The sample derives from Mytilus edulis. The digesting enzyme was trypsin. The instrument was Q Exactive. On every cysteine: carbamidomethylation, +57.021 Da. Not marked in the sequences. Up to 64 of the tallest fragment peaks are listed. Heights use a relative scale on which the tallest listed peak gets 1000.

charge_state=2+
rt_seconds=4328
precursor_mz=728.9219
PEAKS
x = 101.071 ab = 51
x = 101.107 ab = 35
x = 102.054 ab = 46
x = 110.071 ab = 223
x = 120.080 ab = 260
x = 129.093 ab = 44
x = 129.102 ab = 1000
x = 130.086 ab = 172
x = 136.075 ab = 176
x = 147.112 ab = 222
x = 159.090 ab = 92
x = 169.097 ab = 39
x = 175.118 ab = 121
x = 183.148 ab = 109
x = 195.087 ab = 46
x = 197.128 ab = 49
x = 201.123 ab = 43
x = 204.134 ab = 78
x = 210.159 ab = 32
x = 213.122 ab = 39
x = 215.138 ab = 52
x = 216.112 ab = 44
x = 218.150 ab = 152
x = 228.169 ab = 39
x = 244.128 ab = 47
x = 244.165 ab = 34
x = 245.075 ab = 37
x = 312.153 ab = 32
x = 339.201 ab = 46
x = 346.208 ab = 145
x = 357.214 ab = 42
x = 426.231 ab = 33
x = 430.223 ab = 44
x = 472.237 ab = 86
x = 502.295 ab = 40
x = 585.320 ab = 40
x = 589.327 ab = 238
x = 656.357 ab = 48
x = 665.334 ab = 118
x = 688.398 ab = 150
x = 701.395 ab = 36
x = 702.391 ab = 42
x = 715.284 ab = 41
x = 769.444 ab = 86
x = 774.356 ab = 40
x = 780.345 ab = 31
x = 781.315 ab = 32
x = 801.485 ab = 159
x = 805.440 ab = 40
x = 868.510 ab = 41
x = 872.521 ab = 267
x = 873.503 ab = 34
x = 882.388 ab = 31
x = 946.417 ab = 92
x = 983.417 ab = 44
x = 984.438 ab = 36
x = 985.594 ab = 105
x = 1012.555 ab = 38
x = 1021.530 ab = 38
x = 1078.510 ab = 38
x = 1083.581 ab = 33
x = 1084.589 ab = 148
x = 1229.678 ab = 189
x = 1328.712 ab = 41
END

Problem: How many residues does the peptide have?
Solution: The peptide is 15 residues long.

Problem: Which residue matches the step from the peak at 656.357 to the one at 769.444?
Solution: The step is 113.087; leucine or isoleucine (L/I) has residue mass 113.084 and matches it.

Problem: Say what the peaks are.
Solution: 147.112 y1 +K | 218.150 y2 +A | 346.208 y4 +GA | 502.295 y6 +GV | 589.327 y7 +S | 688.398 y8 +V | 801.485 y9 +L | 872.521 y10 +A | 985.594 y11 +L | 1229.678 y13 +ED | 228.169 b2 +KV | 357.214 b3 +E | 472.237 b4 +D | 585.320 b5 +L | 656.357 b6 +A | 769.444 b7 +L | 868.510 b8 +V | 1012.555 b10 +SG | 129.102 y1-18 | 130.086 y1-17 | 201.123 y2-17 | 210.159 b2-18 | 339.201 b3-18 | 101.107 a1 | 244.128 int(VSG) | 245.075 int(ED) | 102.054 Imm-E

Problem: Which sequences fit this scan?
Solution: KVEDLALVSGVGAAK (high, 99%)